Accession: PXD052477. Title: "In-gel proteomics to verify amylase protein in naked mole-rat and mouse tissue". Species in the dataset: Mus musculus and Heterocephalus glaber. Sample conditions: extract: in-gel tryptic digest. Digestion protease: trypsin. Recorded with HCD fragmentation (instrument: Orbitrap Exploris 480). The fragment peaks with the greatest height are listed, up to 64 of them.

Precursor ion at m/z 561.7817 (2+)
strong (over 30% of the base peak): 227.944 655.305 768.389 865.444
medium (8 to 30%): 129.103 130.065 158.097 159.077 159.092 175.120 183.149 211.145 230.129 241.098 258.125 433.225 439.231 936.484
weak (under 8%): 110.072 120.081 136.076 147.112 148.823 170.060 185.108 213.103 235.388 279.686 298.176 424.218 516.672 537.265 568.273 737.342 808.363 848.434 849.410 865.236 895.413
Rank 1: WAPLSETYR (firm, 99%)
Modified residues: none | Formula: C52H75N13O15 | Calculated mass: 1121.5506 Da | Precursor mass error: -1.5 ppm | Explained intensity: 69% | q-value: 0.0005 | Stretches of unproven order: T7-Y8
Ions assigned:
865.444  y7
655.305  y5
768.389  y6
183.149  int. PL-CO
433.225  y7++
230.129  a2
936.484  y8
211.145  int. PL
159.092  W immonium
439.231  y3
258.125  b2
175.120  y1
568.273  y4
136.076  Y immonium
424.218  y7-H2O++
298.176  int. PLS